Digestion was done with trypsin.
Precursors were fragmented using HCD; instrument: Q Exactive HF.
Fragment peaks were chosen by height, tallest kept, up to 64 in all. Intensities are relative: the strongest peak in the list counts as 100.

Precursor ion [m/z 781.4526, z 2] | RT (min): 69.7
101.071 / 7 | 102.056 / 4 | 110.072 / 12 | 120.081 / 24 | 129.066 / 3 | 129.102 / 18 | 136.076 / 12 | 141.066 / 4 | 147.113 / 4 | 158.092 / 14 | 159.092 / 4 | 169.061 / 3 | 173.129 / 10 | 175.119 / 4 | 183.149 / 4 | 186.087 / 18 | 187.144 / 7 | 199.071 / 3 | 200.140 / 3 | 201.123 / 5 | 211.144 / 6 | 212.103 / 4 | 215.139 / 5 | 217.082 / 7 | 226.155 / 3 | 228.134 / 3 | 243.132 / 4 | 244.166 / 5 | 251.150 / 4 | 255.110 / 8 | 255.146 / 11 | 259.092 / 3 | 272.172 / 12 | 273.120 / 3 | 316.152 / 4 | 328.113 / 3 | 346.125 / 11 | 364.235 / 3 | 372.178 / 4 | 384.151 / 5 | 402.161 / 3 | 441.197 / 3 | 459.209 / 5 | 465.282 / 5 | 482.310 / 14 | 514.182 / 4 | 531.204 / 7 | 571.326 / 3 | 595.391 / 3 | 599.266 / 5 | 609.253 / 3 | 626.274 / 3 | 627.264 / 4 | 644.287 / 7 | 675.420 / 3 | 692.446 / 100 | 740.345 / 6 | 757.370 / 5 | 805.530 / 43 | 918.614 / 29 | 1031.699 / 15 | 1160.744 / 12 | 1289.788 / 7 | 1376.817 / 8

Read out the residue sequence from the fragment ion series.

The precursor m/z of 781.4526 at charge 2+ translates to a neutral mass of 1560.891 Da.

Starting from water plus a proton (19.018), the y series reads from the C-terminus:
y1 175.119: +156.101 = R
y2 272.172: +97.053 = P
y4 482.310: +210.138 = a mass that would fit L/I + P
y5 595.391: +113.081 = L/I
y6 692.446: +97.055 = P
y7 805.530: +113.084 = L/I
y8 918.614: +113.084 = L/I
y9 1031.699: +113.085 = L/I
y10 1160.744: +129.045 = E
y11 1289.788: +129.044 = E
y12 1376.817: +87.029 = S
Subtract the last y ion from the whole peptide (MH+): 185.08 = a mass that would fit A + N, or G + Q

b-ion series, N-terminus onward, starting at 1.007 (a proton):
b2 186.087: +185.080 = a mass that would fit A + N, or G + Q
b3 273.120: +87.033 = S
b4 402.161: +129.041 = E
b5 531.204: +129.043 = E
b6 644.287: +113.083 = L/I
b7 757.370: +113.083 = L/I

Sequence with mass gaps: <185.080>SEELLLPL<210.138>PR. Read L as L or I.

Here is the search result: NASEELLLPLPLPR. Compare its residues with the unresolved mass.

185.080 Da is NA, whose residues add up to 185.080.
210.138 Da is PL, whose residues add up to 210.137.
Total: 1560.888 Da calculated, 1560.891 Da from the precursor.

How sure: 99%
Peak annotations: 102.06 [imm(E)]; 158.09 [a2]; 169.06 [b2-NH3]; 175.12 [y1]; 183.15 [internal LP-CO]; 186.09 [b2]; 199.07 [internal SE-H2O]; 211.14 [internal LP]; 215.14 [internal EL-CO]; 217.08 [internal SE]; 243.13 [internal EL]; 255.11 [b3-H2O]; 255.15 [y2-NH3]; 259.09 [internal EE]; 272.17 [y2]; 273.12 [b3]; 328.11 [internal SEE-H2O]; 346.13 [internal SEE]; 372.18 [internal EEL]; 384.15 [b4-H2O]; 402.16 [b4]; 459.21 [internal SEEL]; 465.28 [y4-NH3]; 482.31 [y4]; 514.18 [b5-NH3]; 531.20 [b5]; 595.39 [y5]; 626.27 [b6-H2O]; 627.26 [b6-NH3]; 644.29 [b6]; 675.42 [y6-NH3]; 692.45 [y6]; 740.35 [b7-NH3]; 757.37 [b7]; 805.53 [y7]; 918.61 [y8]; 1031.70 [y9]; 1160.74 [y10]; 1289.79 [y11]; 1376.82 [y12]